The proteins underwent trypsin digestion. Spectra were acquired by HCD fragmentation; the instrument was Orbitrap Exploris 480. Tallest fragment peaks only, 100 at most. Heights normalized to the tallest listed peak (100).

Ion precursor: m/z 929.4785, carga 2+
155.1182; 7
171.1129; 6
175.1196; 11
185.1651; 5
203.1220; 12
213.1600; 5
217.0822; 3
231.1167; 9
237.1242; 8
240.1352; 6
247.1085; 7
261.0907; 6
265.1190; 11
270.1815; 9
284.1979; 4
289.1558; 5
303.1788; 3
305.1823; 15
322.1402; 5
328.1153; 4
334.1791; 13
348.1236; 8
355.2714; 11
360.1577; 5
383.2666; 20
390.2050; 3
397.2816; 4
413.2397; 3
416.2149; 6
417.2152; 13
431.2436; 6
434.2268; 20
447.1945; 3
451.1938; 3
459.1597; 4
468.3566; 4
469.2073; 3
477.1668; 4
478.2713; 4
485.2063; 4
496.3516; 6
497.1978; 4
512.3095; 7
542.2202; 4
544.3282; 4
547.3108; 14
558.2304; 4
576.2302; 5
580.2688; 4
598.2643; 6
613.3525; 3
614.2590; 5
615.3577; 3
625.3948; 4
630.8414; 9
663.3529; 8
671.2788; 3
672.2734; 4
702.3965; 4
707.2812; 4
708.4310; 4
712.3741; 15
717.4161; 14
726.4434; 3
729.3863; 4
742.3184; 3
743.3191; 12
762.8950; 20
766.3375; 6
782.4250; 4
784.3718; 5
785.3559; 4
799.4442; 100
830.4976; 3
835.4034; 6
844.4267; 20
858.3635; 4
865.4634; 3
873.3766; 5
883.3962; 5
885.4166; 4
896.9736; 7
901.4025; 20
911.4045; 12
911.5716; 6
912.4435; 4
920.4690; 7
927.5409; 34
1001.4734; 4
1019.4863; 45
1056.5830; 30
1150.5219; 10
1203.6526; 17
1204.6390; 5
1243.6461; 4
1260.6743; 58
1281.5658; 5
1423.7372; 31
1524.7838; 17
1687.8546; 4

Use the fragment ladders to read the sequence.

Neutral precursor mass: 1856.942 Da, from m/z 929.4785 at charge 2+.

Take water plus a proton (19.018) as the start and read the y series from the C-terminus:
y1 175.1196: +156.1018 = R
y2 303.1788: +128.0592 = Q
y3 431.2436: +128.0648 = Q
y4 544.3282: +113.0846 = L/I
y5 615.3577: +71.0295 = A
y6 702.3965: +87.0388 = S
y7 799.4442: +97.0477 = P
y8 927.5409: +128.0967 = K
y9 1056.5830: +129.0421 = E
y10 1203.6526: +147.0696 = F
y11 1260.6743: +57.0217 = G
y12 1423.7372: +163.0629 = Y
y13 1524.7838: +101.0466 = T
y14 1687.8546: +163.0708 = Y
From: last y ion; to: whole peptide (MH+); difference: 170.10 = a mass that would fit A + V, or G + L/I

b series | from N-terminus | start H+ (1.007):
b2 171.1129: +170.1056 = a mass that would fit A + V, or G + L/I
b3 334.1791: +163.0662 = Y

The steps fix [gap 170.1056]YTYGFEKPSALQQR, where a mass stands for residues that they leave open. Mass does not tell L from I, so L stands for either.

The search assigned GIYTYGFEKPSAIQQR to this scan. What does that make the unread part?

GI accounts for the 170.1056 gap (calc. 170.106).
Total: 1856.942 Da calculated, 1856.942 Da from the precursor.

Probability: 0.99
Fragment matches:
y7: 799.4442
y11: 1260.6743
y8: 927.5409
y12: 1423.7372
y9: 1056.5830
y13^2: 762.8950
y14^2: 844.4267
y13: 1524.7838
y10: 1203.6526
y12^2: 712.3741
b4-H2O: 417.2152
b3: 334.1791
y1: 175.1196
internal YT: 265.1190
y11^2: 630.8414
internal YT-CO: 237.1242
parent-H2O^2: 920.4690
internal YT-H2O: 247.1085
y3: 431.2436
b2: 171.1129
b7-H2O: 784.3718
internal TYG: 322.1402
y7-NH3: 782.4250
y11-NH3: 1243.6461
y4: 544.3282
y6: 702.3965
y14: 1687.8546
internal YTYG: 485.2063
y2: 303.1788
internal TYGF: 469.2073
y5: 615.3577
Probably mixed in: VMESEMMPSGDGQTMVK [z=2] - b2 231.1167, b3 360.1577, b4 447.1945, y4 478.2713, y6 663.3529, b6 707.2812, y8 835.4034, y10 1019.4863, y11 1150.5219, y12 1281.5658